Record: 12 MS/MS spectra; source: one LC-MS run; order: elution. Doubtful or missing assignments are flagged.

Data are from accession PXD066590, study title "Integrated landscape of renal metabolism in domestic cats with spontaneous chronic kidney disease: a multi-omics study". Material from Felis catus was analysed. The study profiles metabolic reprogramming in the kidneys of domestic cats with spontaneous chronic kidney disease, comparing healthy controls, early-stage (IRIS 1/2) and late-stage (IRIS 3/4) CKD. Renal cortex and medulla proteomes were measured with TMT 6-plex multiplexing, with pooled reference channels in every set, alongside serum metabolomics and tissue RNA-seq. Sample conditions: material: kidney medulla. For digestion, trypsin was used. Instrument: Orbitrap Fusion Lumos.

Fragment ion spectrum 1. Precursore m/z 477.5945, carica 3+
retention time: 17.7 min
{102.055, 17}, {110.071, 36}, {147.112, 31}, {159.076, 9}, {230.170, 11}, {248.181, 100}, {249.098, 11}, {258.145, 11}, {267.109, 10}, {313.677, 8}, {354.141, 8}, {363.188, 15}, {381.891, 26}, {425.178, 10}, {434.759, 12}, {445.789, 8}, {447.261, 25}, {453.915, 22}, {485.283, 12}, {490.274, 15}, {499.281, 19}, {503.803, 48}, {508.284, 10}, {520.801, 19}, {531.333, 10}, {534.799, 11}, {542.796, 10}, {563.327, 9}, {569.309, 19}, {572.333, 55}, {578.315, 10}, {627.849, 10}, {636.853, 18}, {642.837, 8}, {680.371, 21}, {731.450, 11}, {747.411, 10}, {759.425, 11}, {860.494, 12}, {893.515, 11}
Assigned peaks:
y(6)	893.515
y(6)++	447.261
y(7)++	503.803
y(8)++	572.333
y(8)+++	381.891
y(9)++	636.853
y(10)++	680.371
y(10)+++	453.915
b(2)	159.076
b(4)	425.178
y(8)-H2O++	563.327
y(9)-H2O++	627.849
internal SEH	354.141
immonium E	102.055
immonium H	110.071
intact tag	230.170
Shortlist:
#1 ASEHLSTLSEK[+229.1629] (very likely)

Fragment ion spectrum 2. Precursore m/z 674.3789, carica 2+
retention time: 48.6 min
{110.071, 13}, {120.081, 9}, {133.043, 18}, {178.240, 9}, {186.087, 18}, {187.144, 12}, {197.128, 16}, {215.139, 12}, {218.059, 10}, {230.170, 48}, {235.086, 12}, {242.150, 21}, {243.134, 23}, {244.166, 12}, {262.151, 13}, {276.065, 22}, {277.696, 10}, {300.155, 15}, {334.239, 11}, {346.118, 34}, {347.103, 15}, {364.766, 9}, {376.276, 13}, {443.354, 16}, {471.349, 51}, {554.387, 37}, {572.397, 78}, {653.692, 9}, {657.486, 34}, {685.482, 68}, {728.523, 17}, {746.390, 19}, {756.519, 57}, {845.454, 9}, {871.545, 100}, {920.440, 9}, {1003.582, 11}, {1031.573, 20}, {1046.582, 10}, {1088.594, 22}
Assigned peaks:
b(2)	471.349
b(3)	572.397
b(4)	685.482
b(5)	756.519
b(6)	871.545
b(7)	1031.573
b(8)	1088.594
y(2)-H2O	242.150
y(2)-NH3	243.134
y(3)-NH3	300.155
b(3)-H2O	554.387
a(2)	443.354
a(4)	657.486
a(5)	728.523
a(7)	1003.582
internal GQ	186.087
internal IT-CO	187.144
internal IT-H2O	197.128
internal IT	215.139
internal C[+57.0215]G	218.059
internal DC[+57.0215]	276.065
internal C[+57.0215]GQ	346.118
internal ADC[+57.0215]	347.103
immonium C(cam)	133.043
intact tag	230.170
Shortlist:
#1 K[+229.1629]ITIADC[+57.0215]GQI (very likely)

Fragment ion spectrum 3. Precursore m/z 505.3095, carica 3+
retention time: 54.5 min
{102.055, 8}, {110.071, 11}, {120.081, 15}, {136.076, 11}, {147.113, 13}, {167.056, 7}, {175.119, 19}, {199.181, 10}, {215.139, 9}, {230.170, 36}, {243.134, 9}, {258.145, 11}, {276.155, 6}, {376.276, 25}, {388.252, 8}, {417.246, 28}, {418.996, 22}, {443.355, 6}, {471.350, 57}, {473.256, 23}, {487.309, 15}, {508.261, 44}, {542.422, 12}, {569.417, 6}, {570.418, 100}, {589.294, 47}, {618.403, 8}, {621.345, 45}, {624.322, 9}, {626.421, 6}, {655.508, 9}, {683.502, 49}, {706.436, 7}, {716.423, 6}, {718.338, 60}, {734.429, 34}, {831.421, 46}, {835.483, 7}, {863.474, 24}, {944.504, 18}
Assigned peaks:
y(1)	175.119
y(3)	417.246
y(5)	589.294
y(6)	718.338
y(7)	831.421
y(8)	944.504
b(2)	471.350
b(3)	570.418
b(4)	683.502
a(2)	443.355
a(3)	542.422
a(4)	655.508
internal IE-CO	215.139
internal IE	243.134
immonium E	102.055
intact tag	230.170
Shortlist:
#1 K[+229.1629]LVIIEGDLER (near certain)

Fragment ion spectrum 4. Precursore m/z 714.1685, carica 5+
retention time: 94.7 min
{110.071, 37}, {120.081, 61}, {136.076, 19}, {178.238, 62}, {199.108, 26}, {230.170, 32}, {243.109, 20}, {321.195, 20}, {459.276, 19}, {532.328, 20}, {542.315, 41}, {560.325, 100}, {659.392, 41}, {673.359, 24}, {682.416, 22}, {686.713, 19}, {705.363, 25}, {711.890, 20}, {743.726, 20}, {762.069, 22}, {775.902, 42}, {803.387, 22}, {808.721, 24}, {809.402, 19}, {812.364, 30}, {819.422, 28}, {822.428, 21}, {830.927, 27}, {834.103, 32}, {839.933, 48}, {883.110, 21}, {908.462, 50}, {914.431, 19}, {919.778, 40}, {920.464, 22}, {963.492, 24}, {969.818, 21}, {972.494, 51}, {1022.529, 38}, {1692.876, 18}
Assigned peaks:
y(11)++	775.902
y(12)++	839.933
y(13)++	908.462
y(14)++	972.494
y(18)+++	762.069
y(23)+++	969.818
b(2)	459.276
b(3)	560.325
b(4)	659.392
b(5)	819.422
b(6)	920.464
y(12)-H2O++	830.927
y(14)-H2O++	963.492
b(3)-H2O	542.315
internal NGA	243.109
immonium H	110.071
immonium F	120.081
intact tag	230.170
Shortlist:
#1 [+229.1629]-TQTVC[+57.0215]TFTNGALVQHQEWDGK[+229.1629]ESTITR picked at isotope +1 (very likely)

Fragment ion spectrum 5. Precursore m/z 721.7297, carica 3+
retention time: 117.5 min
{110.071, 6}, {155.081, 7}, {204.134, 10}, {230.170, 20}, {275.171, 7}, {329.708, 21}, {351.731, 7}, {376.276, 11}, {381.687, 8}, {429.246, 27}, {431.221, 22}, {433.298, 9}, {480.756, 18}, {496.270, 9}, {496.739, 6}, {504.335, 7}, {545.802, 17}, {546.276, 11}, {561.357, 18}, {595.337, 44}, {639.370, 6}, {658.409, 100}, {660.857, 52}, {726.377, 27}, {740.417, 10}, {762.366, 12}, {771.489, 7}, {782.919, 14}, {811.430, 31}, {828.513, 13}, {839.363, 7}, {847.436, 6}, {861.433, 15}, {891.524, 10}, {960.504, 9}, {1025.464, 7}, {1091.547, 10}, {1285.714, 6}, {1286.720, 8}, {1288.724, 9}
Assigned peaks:
y(1)	376.276
y(2)	433.298
y(3)	504.335
y(4)	561.357
y(5)	658.409
y(5)++	329.708
y(6)	771.489
y(7)	828.513
b(4)	762.366
b(4)++	381.687
b(5)	861.433
b(5)++	431.221
b(6)	960.504
b(6)++	480.756
b(7)	1091.547
b(7)++	546.276
y(11)-NH3	1285.714
internal PG	155.081
intact tag	230.170
y(11)-NH3 isotope	1286.720
Shortlist:
#1 K[+229.1629]DC[+57.0215]EVVMMIGLPGAGK[+229.1629] (likely)
#2 [+229.1629]-KDC[+57.0215]EVVMMIGLPGAGK[+229.1629] (long shot)

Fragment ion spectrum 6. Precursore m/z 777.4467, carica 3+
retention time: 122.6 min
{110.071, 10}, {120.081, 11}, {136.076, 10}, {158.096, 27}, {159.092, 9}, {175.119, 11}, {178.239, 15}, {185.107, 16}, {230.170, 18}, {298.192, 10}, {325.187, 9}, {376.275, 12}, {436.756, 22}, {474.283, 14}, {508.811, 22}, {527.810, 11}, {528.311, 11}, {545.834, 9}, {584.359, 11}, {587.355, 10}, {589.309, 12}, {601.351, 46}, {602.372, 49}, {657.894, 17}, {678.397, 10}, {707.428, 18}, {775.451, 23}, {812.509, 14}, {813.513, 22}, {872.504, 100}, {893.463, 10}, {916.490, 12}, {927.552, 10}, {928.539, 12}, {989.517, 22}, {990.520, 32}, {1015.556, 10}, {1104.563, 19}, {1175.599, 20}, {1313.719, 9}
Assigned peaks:
y(1)	175.119
y(3)	474.283
y(4)	589.309
y(7)	916.490
y(8)	1015.556
y(11)	1313.719
b(5)++	508.811
b(7)++	601.351
b(8)++	657.894
b(9)++	707.428
b(13)++	928.539
immonium W	159.092
intact tag	230.170
Shortlist:
#1 [+229.1629]-K[+229.1629]VQSDGQIVLVDDWIR picked at isotope +1 (near certain)

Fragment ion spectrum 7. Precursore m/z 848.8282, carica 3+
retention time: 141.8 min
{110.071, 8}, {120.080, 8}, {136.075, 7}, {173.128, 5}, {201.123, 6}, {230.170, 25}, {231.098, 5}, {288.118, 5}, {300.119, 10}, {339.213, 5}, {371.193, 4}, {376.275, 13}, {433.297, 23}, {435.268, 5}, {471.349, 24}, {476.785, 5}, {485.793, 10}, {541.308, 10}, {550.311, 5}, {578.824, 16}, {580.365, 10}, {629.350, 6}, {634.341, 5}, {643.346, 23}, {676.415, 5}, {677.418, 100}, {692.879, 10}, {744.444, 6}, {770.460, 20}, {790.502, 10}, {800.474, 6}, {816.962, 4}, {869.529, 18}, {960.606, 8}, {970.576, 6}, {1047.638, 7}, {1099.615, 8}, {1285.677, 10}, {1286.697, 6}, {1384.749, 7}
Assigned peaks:
y(1)	376.275
y(2)	433.297
y(3)	580.365
y(4)	677.418
y(4)++	339.213
y(5)	790.502
y(7)	960.606
y(8)	1047.638
b(2)	471.349
b(5)	770.460
b(6)	869.529
b(6)++	435.268
b(7)	970.576
b(7)++	485.793
b(8)	1099.615
b(8)++	550.311
b(9)++	578.824
b(10)	1285.677
b(10)++	643.346
b(11)	1384.749
b(11)++	692.879
b(7)-H2O++	476.785
b(8)-H2O++	541.308
b(10)-H2O++	634.341
internal VT-CO	173.128
internal VT	201.123
internal TE	231.098
internal TEG	288.118
internal PSD	300.119
immonium F	120.080
intact tag	230.170
Shortlist:
#1 K[+229.1629]LPSDVTEGEVISLGLPFGK[+229.1629] (very likely)
#2 [+229.1629]-KLPSDVTEGEVISLGLPFGK[+229.1629] (long shot)

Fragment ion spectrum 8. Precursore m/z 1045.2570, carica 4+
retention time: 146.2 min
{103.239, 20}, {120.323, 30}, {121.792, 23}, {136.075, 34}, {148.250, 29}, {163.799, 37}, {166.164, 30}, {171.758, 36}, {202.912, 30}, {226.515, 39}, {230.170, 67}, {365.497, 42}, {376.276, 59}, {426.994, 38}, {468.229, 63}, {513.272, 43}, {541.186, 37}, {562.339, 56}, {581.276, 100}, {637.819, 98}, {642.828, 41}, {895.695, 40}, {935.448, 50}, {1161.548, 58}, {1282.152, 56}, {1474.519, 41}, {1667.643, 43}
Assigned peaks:
y(1)	376.276
y(3)	562.339
b(7)	935.448
b(7)++	468.229
b(9)	1161.548
b(9)++	581.276
b(10)++	637.819
b(18)++	1282.152
immonium Y	136.075
intact tag	230.170
Shortlist:
#1 RHPYFYAPELLYYAEEYK[+229.1629]GVFTEC[+57.0215]C[+57.0215]EAADK[+229.1629] (toss-up)

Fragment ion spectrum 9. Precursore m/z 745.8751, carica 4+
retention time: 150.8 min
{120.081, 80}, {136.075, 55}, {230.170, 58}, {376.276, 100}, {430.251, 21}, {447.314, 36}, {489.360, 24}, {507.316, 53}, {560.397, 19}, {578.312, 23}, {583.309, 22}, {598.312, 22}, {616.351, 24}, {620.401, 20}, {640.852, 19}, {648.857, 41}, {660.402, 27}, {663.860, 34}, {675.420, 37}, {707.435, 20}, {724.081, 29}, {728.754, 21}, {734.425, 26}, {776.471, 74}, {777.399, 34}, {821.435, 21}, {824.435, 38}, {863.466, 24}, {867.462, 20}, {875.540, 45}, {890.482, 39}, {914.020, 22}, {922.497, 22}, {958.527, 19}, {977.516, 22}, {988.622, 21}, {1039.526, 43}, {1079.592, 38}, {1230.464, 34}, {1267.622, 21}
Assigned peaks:
y(1)	376.276
y(2)	507.316
y(3)	620.401
y(4)	707.435
y(5)	867.462
b(10)	1039.526
b(12)	1267.622
immonium F	120.081
intact tag	230.170
Shortlist:
#1 FEALAAHDALVELSGAMNTTAC[+57.0215]SLMK[+229.1629] (very likely)

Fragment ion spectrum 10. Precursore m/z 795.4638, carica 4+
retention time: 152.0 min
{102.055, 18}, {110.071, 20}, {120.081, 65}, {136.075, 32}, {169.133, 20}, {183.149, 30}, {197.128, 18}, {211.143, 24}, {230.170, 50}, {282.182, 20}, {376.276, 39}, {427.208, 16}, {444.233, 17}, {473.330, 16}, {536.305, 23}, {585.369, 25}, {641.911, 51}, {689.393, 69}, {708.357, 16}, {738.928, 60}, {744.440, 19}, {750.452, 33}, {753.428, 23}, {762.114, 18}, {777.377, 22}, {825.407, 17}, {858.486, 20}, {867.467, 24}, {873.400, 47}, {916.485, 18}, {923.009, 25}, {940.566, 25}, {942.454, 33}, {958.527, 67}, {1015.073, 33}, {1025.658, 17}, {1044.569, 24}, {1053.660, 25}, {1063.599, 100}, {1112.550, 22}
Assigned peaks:
y(1)	376.276
y(11)++	750.452
y(13)++	858.486
y(14)++	923.009
y(15)++	958.527
y(16)++	1015.073
y(17)++	1063.599
b(5)	744.440
b(7)	940.566
b(8)	1053.660
a(8)	1025.658
internal PLA	282.182
immonium E	102.055
intact tag	230.170
Shortlist:
#1 GLK[+229.1629]ESPVIPLAESELLADILEEARK[+229.1629] (very likely)

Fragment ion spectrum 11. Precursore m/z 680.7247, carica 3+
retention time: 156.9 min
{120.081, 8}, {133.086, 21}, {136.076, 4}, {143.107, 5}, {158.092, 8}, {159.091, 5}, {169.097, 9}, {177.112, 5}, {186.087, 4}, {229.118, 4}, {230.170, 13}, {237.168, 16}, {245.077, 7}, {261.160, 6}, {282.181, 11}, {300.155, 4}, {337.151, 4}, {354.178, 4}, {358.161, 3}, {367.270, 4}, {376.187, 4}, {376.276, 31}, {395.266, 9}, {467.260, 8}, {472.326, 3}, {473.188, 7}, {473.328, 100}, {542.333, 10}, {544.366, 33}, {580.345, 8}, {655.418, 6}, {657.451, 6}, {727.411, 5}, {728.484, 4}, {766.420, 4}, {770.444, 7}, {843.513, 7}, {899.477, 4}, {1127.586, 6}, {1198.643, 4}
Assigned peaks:
y(1)	376.276
y(2)	473.328
y(2)++	237.168
y(3)	544.366
y(4)	657.451
y(5)	728.484
y(6)	843.513
b(2)	186.087
b(4)	354.178
b(5)	467.260
b(6)	580.345
b(7)	727.411
b(4)-NH3	337.151
a(2)	158.092
internal AP	169.097
internal ID	229.118
internal DE	245.077
internal IF	261.160
internal PAI	282.181
internal LDA	300.155
internal IDE	358.161
internal FID	376.187
internal PAII	395.266
internal DELD	473.188
internal PAIIF	542.333
internal PAIIFI	655.418
immonium F	120.081
intact tag	230.170
Shortlist:
#1 NAPAIIFIDELDAIAPK[+229.1629] (near certain)

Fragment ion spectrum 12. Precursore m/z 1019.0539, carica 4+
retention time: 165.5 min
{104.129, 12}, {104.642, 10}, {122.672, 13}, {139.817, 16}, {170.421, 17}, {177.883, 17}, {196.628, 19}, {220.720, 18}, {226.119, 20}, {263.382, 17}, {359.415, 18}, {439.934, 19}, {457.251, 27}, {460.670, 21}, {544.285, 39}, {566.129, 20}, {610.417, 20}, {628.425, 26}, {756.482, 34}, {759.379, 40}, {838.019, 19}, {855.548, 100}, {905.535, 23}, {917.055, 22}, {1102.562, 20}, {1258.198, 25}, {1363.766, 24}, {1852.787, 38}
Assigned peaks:
y(4)	457.251
y(5)	544.285
y(7)	759.379
y(10)	1102.562
b(4)	628.425
b(6)	756.482
b(7)	855.548
b(21)++	1363.766
b(4)-H2O	610.417
internal PQ	226.119
Shortlist:
#1 [+229.1629]-AITIAGVPQSVTEC[+57.0215]VK[+229.1629]QIC[+57.0215]LVMLETLSQSPQGR picked at isotope +1 (likely)
#2 [+229.1629]-AITIAGVPQSVTEC[+57.0215]VK[+229.1629]Q[+0.9840]IC[+57.0215]LVMLETLSQSPQGR (long shot)
#3 [+229.1629]-AITIAGVPQ[+0.9840]SVTEC[+57.0215]VK[+229.1629]QIC[+57.0215]LVMLETLSQSPQGR (long shot)